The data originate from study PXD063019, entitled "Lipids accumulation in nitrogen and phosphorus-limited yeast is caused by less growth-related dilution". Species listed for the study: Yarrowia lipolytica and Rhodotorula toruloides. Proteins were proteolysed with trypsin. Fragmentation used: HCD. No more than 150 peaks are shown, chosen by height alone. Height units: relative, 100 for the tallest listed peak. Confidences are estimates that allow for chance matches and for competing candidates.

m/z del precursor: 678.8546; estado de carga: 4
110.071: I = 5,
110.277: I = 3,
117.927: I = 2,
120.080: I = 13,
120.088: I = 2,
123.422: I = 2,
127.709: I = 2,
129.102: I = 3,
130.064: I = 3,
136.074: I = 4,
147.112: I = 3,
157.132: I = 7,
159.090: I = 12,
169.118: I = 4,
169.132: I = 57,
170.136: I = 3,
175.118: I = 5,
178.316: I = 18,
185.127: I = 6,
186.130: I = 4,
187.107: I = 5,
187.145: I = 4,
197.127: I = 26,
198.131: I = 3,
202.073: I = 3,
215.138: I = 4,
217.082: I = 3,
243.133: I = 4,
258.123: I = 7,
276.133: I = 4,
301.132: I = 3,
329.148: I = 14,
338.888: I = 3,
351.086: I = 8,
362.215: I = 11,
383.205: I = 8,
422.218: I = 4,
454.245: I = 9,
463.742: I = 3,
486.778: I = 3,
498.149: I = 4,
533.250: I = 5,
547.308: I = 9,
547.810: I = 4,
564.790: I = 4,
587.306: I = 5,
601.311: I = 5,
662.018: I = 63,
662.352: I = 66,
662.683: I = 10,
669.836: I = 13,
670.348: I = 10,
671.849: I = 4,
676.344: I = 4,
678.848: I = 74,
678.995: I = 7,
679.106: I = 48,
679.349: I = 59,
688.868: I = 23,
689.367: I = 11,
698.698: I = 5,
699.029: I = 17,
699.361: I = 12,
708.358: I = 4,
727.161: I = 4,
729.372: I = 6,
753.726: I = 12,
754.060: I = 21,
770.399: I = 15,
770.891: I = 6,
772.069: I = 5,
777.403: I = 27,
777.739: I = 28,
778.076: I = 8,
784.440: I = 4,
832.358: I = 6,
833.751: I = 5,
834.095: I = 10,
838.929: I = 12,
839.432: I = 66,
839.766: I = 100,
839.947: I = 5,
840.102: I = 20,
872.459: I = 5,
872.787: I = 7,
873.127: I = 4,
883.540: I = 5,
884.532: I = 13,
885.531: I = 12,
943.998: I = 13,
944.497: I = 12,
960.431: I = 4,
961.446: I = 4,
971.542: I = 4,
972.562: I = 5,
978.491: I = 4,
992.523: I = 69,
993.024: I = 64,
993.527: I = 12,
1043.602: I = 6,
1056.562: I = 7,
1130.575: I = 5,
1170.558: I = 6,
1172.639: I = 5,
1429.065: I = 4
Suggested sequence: PVWAFQPPIHYPADQIEPPRTPR
Match probability: 99%
Mods: none | Formula: C128H186N34O32 | Calculated monoisotopic mass: 2711.3972 Da | Bond coverage: 13 of 22 | Neutral mass: 2711.389 Da
Explained peaks:
mz,ion
839.766,y(21)+++ isotope
992.523,y(17)++
839.432,y(21)+++
662.352,y(17)+++ isotope
993.024,y(17)++ isotope
662.018,y(17)+++
169.132,a(2)+
777.739,y(20)+++ isotope
777.403,y(20)+++
197.127,b(2)+
688.868,y(12)++
754.060,y(19)+++ isotope
840.102,y(21)+++ 2nd isotope
770.399,y(13)++
943.998,y(16)++
120.080,Imm-F
944.497,y(16)++ isotope
753.726,y(19)+++
993.527,y(17)++ 2nd isotope
159.090,Imm-W
838.929,y(14)++
689.367,y(12)++ isotope
362.215,y(6)++
662.683,y(17)+++ 2nd isotope
454.245,b(4)+
547.308,y(9)++
383.205,b(3)+
778.076,y(20)+++ 2nd isotope
258.123,internal WA
872.787,y(22)+++ isotope
1056.562,y(18)++
729.372,b(6)+
110.071,Imm-H
175.118,y(1)+
587.306,b(10)++
533.250,internal WAFQ
601.311,b(5)+
872.459,y(22)+++
215.138,internal IE-CO
136.074,Imm-Y
547.810,y(9)++ isotope
276.133,internal FQ
873.127,y(22)+++ 2nd isotope
243.133,internal IE
708.358,b(12)-H2O++
198.131,b(2)+ isotope
301.132,internal HY
170.136,a(2)+ isotope